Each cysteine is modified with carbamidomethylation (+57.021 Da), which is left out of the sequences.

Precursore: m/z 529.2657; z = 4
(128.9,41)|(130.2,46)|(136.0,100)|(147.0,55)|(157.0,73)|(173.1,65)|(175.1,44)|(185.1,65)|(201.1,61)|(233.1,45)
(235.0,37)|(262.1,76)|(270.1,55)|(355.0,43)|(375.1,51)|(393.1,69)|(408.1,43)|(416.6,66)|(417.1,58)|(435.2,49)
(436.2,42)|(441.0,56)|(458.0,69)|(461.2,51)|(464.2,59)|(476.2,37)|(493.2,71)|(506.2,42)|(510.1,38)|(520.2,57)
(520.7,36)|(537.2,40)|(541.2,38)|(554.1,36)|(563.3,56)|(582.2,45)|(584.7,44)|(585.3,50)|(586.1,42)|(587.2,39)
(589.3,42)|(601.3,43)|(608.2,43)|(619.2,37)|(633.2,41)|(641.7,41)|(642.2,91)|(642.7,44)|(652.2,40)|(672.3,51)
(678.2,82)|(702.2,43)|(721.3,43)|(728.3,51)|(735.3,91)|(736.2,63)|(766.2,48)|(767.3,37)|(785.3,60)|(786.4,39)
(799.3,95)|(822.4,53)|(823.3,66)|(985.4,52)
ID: ALIHFKEEAENPGDSTLDK [secure, 99%]
Molecular formula: C92H144N24O33; Theoretical neutral mass: 2113.0328 Da; Precursor error: +0.4 ppm; Intensity explained: 26%; Backbone bonds with an ion: 13 of 18; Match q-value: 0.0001; From protein: Thioredoxin domain (Tery_2864, Q110N7); Taxon: Trichodesmium erythraeum; Precursor neutral mass: 2113.034 Da
Fragment annotation: 147.0 = y1; 262.1 = y2; 375.1 = y3; 476.2 = y4; 563.3 = y5; 678.2 = y6; 735.3 = y7; 185.1 = b2; 435.2 = b4; 582.2 = b5; 520.2 = b9^2+; 585.3 = b10^2+; 641.7 = b11^2+; 157.0 = a2; 270.1 = a3

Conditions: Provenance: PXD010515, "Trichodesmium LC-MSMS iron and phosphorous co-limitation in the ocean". The origin of the sample is Trichodesmium erythraeum IMS101. The proteins underwent trypsin digestion. Instrument for these spectra: Orbitrap Fusion. Low-resolution MS/MS; allow 0.5 m/z on fragment masses.